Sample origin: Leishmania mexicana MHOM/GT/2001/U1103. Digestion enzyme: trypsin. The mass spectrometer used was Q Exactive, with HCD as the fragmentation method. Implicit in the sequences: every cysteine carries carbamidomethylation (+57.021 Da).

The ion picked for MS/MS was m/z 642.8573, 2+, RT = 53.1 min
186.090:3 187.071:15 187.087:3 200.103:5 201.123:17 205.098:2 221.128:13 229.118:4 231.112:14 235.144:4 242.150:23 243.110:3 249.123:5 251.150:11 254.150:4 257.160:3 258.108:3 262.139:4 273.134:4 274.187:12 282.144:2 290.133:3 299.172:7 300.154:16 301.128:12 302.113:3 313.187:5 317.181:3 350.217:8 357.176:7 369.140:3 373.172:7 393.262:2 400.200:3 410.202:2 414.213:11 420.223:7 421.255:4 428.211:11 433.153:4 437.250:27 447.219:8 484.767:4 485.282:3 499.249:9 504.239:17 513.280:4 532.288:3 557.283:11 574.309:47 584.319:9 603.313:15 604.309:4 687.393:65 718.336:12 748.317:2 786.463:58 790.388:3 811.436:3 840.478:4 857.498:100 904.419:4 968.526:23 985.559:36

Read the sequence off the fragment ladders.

Precursor neutral mass is 1283.700 Da (m/z 642.8573, charge state 2+).

The y series goes from the C-terminus, and its starting value is water plus a proton (19.018):
y2 274.187: +255.169 = possibly R + V (order not shown)
y3 437.250: +163.063 = Y
y4 574.309: +137.059 = H
y5 687.393: +113.084 = L/I
y6 786.463: +99.070 = V
y7 857.498: +71.035 = A
y8 985.559: +128.061 = Q
Last y -> MH+ (whole peptide): 299.15 = possibly L/I + W (order not shown)

With a proton (1.007) as the starting point, the b ladder from the N-terminus reads:
b ion 187.071: +186.064 = possibly W, or A + D, or E + G (order not shown)
b ion 300.154: +113.083 = L/I
b ion 428.211: +128.057 = Q
b ion 499.249: +71.038 = A

The steps fix [186.064]LQAVLHY[255.169], where a mass stands for residues that they leave open. Each L may be isoleucine.

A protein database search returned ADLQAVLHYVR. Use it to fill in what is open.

186.064 Da is AD, whose residues add up to 186.064.
255.169 Da is VR, whose residues add up to 255.170.
Total: 1283.699 Da calculated, 1283.700 Da from the precursor.

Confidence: very strong
Peak identities: 187.071 b2+; 200.103 int. QA; 201.123 int. DL-CO; 229.118 int. DL; 242.150 int. LQ; 251.150 int. LH; 257.160 y2-NH3+; 273.134 int. HY-CO; 274.187 y2+; 282.144 b3-H2O+; 299.172 int. QAV; 300.154 b3+; 301.128 int. HY; 313.187 int. LQA; 350.217 int. VLH; 357.176 int. DLQ; 400.200 int. HYV; 410.202 b4-H2O+; 414.213 int. LHY; 420.223 y3-NH3+; 421.255 int. AVLH; 428.211 b4+; 437.250 y3+; 484.767 y8-NH3++; 499.249 b5+; 513.280 int. VLHY; 557.283 y4-NH3+; 574.309 y4+; 687.393 y5+; 786.463 y6+; 840.478 y7-NH3+; 857.498 y7+; 968.526 y8-NH3+; 985.559 y8+
Likely also present: FTMWDVGGQDK (2+, m/z 642.29): 249.123 b2+; 262.139 y2+; 447.219 y4+; 504.239 y5+; 718.336 y7+; 904.419 y8+